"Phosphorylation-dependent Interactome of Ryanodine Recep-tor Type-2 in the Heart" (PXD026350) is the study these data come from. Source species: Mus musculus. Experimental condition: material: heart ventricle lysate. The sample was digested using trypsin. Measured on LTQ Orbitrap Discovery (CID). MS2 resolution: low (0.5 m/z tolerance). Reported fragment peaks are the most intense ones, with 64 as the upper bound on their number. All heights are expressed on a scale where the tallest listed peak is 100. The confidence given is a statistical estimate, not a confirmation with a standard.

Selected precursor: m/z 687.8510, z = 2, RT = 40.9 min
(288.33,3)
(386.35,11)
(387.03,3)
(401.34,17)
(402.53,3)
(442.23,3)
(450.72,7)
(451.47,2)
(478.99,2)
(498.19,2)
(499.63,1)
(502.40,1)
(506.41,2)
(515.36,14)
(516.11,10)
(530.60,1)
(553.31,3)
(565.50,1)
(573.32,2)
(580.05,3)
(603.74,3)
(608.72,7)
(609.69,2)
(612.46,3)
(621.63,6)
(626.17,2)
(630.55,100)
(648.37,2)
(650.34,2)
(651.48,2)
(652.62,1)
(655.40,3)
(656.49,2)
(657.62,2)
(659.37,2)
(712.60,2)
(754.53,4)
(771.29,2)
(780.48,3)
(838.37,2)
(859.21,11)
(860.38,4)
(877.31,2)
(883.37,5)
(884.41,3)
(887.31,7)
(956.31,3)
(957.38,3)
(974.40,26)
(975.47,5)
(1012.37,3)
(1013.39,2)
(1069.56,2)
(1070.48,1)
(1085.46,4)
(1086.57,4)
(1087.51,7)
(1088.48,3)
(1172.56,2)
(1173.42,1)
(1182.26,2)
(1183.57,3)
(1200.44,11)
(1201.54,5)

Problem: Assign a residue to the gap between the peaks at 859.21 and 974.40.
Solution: A difference of 115.19 is observed; it matches aspartate (D), residue mass 115.03.

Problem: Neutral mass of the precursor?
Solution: 1373.687 Da [(m/z − 1.00728) × 2].

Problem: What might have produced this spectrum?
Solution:
- DTEEEVRDIIR, 0.99

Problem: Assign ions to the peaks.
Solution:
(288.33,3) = y2
(386.35,11) = y6++
(387.03,3) = unassigned
(401.34,17) = y3
(402.53,3) = y3 13C
(442.23,3) = unassigned
(450.72,7) = y7++
(451.47,2) = unassigned
(478.99,2) = unassigned
(498.19,2) = y4-H2O
(499.63,1) = unassigned
(502.40,1) = unassigned
(506.41,2) = unassigned
(515.36,14) = y8++
(516.11,10) = unassigned
(530.60,1) = unassigned
(553.31,3) = unassigned
(565.50,1) = unassigned
(573.32,2) = unassigned
(580.05,3) = unassigned
(603.74,3) = unassigned
(608.72,7) = unassigned
(609.69,2) = unassigned
(612.46,3) = unassigned
(621.63,6) = unassigned
(626.17,2) = unassigned
(630.55,100) = y10++
(648.37,2) = unassigned
(650.34,2) = unassigned
(651.48,2) = unassigned
(652.62,1) = unassigned
(655.40,3) = y5-NH3
(656.49,2) = unassigned
(657.62,2) = unassigned
(659.37,2) = unassigned
(712.60,2) = unassigned
(754.53,4) = y6-NH3
(771.29,2) = y6
(780.48,3) = unassigned
(838.37,2) = unassigned
(859.21,11) = b7
(860.38,4) = b7 13C
(877.31,2) = unassigned
(883.37,5) = y7-NH3
(884.41,3) = y7-NH3 13C
(887.31,7) = unassigned
(956.31,3) = b8-H2O
(957.38,3) = b8-NH3
(974.40,26) = b8
(975.47,5) = b8 13C
(1012.37,3) = unassigned
(1013.39,2) = unassigned
(1069.56,2) = unassigned
(1070.48,1) = unassigned
(1085.46,4) = unassigned
(1086.57,4) = unassigned
(1087.51,7) = b9
(1088.48,3) = b9 13C
(1172.56,2) = a10
(1173.42,1) = unassigned
(1182.26,2) = unassigned
(1183.57,3) = b10-NH3
(1200.44,11) = b10
(1201.54,5) = b10 13C

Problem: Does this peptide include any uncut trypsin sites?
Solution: The peptide has 1, after R7.

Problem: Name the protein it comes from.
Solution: Ryanodine receptor 2 (Ryr2, E9Q401), residues 3499 to 3509.